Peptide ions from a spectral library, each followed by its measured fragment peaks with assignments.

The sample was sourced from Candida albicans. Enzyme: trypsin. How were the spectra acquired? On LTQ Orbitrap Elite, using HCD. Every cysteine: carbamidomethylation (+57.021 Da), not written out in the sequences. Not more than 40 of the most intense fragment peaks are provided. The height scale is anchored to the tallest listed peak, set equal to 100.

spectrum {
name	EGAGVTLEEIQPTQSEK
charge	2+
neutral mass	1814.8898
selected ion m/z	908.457
129.103 : 11 = y1-H2O
147.113 : 8 = y1
213.088 : 17
230.115 : 6 = a3
240.099 : 8 = b3-H2O
242.151 : 38
244.167 : 41
269.126 : 7
284.163 : 8
297.121 : 12 = b4-H2O
312.157 : 36
315.132 : 10 = b4
327.241 : 12
343.236 : 15
355.236 : 19
363.189 : 7 = y3
368.195 : 12
383.194 : 6
386.206 : 13 = a5
396.190 : 6 = b5-H2O
414.201 : 6 = b5
440.214 : 6
473.230 : 6 = int TLEE
479.228 : 8
497.238 : 10 = b6-H2O
525.305 : 7
553.301 : 30
555.317 : 88
638.391 : 10
666.386 : 31
668.403 : 6
689.350 : 47 = y6
800.385 : 13 = y7-NH3
817.409 : 6 = y7
910.533 : 100
930.493 : 8 = y8
1059.537 : 9 = y9
1188.583 : 14 = y10
1301.666 : 9 = y11
1402.717 : 16 = y12
}
Reliability: 99%

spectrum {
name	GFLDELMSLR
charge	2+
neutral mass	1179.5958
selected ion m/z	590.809
101.072 : 9
114.092 : 8
120.082 : 100 = imm F
129.067 : 7
129.103 : 13
130.087 : 6
136.077 : 10
147.114 : 13
159.114 : 7
173.130 : 77
175.120 : 10 = y1
177.103 : 16 = a2
185.130 : 5
191.119 : 13
199.182 : 6
201.125 : 36
204.135 : 13
205.099 : 7 = b2
215.140 : 5
219.114 : 14
270.147 : 14
288.205 : 5 = y2
317.220 : 15
330.167 : 7
332.199 : 7
342.179 : 6
348.194 : 12
399.189 : 9
432.248 : 6
533.296 : 15
559.324 : 6
646.381 : 15
672.410 : 7
748.407 : 6 = y6
759.465 : 14
785.494 : 5
830.506 : 11
863.435 : 12 = y7
976.524 : 5 = y8
977.564 : 9
}
Reliability: 99%